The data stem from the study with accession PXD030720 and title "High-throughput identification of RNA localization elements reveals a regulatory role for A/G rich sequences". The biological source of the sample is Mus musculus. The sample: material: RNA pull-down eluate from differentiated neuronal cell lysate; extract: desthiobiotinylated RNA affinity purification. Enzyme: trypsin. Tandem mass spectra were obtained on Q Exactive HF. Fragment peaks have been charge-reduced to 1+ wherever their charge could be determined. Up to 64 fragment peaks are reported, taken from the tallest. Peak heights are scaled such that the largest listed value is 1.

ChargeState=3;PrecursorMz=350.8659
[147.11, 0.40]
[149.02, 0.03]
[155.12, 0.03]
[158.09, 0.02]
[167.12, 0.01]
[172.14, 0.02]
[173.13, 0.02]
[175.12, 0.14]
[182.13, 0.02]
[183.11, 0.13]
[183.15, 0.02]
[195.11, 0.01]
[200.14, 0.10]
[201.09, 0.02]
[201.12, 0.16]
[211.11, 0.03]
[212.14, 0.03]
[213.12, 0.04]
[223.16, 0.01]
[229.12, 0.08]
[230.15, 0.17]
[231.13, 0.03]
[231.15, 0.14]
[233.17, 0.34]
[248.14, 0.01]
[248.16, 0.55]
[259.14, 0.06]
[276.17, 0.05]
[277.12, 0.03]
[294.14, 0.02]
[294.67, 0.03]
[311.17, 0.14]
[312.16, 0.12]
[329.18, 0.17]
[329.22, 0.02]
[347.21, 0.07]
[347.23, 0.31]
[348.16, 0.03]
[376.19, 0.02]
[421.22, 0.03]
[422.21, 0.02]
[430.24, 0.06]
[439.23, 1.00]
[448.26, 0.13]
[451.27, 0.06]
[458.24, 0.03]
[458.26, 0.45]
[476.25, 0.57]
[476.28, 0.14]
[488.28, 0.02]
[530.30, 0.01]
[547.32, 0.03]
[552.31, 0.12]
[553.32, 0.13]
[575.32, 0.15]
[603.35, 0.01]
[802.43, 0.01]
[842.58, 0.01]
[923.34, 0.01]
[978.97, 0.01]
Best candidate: KAEFVEVTK (prob. 99%)
PTMs: none | Chemical formula: C48H79N11O15 | Share of listed intensity explained: 61% | Source protein: Albumin (ALB, P02769) | Taxon: Bos taurus | Neutral mass: 1049.576 Da | Termini: one end was not made by the enzyme | Residues whose order the peaks leave open: K1-A2
Interpreted peaks:
[147.11, 0.40] <y1>
[149.02, 0.03] <?>
[155.12, 0.03] <?>
[158.09, 0.02] <?>
[167.12, 0.01] <?>
[172.14, 0.02] <a2>
[173.13, 0.02] <int(VT-CO)>
[175.12, 0.14] <?>
[182.13, 0.02] <b2-H2O>
[183.11, 0.13] <b2-NH3>
[183.15, 0.02] <?>
[195.11, 0.01] <?>
[200.14, 0.10] <b2>
[201.09, 0.02] <int(AE)>
[201.12, 0.16] <int(VT)>
[211.11, 0.03] <int(VE-H2O)>
[212.14, 0.03] <?>
[213.12, 0.04] <?>
[223.16, 0.01] <?>
[229.12, 0.08] <int(VE)>
[230.15, 0.17] <y2-H2O>
[231.13, 0.03] <y2-NH3>
[231.15, 0.14] <?>
[233.17, 0.34] <?>
[248.14, 0.01] <?>
[248.16, 0.55] <y2>
[259.14, 0.06] <?>
[276.17, 0.05] <?>
[277.12, 0.03] <int(EF)>
[294.14, 0.02] <?>
[294.67, 0.03] <?>
[311.17, 0.14] <b3-H2O>
[312.16, 0.12] <b3-NH3>
[329.18, 0.17] <b3>
[329.22, 0.02] <y3-H2O>
[347.21, 0.07] <?>
[347.23, 0.31] <y3>
[348.16, 0.03] <int(AEF)>
[376.19, 0.02] <int(EFV)>
[421.22, 0.03] <?>
[422.21, 0.02] <?>
[430.24, 0.06] <?>
[439.23, 1.00] <?>
[448.26, 0.13] <a4>
[451.27, 0.06] <?>
[458.24, 0.03] <b4-H2O>
[458.26, 0.45] <y4-H2O>
[476.25, 0.57] <b4>
[476.28, 0.14] <y4>
[488.28, 0.02] <?>
[530.30, 0.01] <?>
[547.32, 0.03] <a5>
[552.31, 0.12] <?>
[553.32, 0.13] <?>
[575.32, 0.15] <b5>
[603.35, 0.01] <?>
[802.43, 0.01] <?>
[842.58, 0.01] <?>
[923.34, 0.01] <?>
[978.97, 0.01] <?>